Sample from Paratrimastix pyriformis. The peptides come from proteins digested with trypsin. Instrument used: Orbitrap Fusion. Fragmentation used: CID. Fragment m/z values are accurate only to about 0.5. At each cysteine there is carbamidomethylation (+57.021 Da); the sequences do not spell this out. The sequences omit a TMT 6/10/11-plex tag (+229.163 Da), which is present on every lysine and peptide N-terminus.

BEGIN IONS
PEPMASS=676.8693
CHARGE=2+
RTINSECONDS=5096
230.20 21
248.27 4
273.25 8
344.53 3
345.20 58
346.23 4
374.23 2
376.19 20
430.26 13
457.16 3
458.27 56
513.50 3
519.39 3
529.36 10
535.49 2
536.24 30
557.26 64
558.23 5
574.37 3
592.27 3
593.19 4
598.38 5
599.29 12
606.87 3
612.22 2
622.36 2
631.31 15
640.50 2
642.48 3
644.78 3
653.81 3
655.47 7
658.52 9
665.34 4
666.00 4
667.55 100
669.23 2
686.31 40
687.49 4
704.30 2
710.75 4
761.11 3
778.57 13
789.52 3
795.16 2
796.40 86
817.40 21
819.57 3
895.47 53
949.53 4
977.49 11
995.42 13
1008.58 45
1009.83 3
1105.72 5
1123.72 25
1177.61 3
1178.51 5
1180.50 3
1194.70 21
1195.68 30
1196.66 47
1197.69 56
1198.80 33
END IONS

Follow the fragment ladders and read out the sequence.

Taking the precursor at m/z 676.8693 with its charge of 2+, we get a neutral mass of 1351.724 Da.

y-ion ladder, read starting at the C-terminus, from H2O plus a proton (19.018):
y1 376.19: +357.17 = K(+229.16)
y2 536.24: +160.05 = C(+57.02)
y4 796.40: +260.16 = a gap that may be E + M, or F + L/I, or L/I + M(+15.99), or P + Y (this step gives no order)
y5 895.47: +99.07 = V
y6 1008.58: +113.11 = L/I
MH+ exceeds the last y ion by 344.15, corresponding to D with the terminal +229.16

From a start of one proton (1.007), the b ions read from the N-terminal end:
b1 345.20: +344.19 = D with the terminal +229.16
b2 458.27: +113.07 = L/I
b3 557.26: +98.99 = V
b4 686.31: +129.05 = E
b5 817.40: +131.09 = M
b6 977.49: +160.09 = C(+57.02)
Delta mass, final b ion to full peptide (MH+ minus water): 357.23 = K(+229.16)

Record: peptide DLVEMCK, matched; mass 1351.725 Da, calculated. The steps do not tell L from I, so the letters chosen there are not shown by the ladders.

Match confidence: firm, 99%
Ion assignments:
376.19  y1
536.24  y2
796.40  y4
895.47  y5
1008.58  y6
345.20  b1
458.27  b2
557.26  b3
686.31  b4
817.40  b5
977.49  b6
430.26  a2
529.36  a3
789.52  a5
949.53  a6
558.23  b3 iso1
687.49  b4 iso1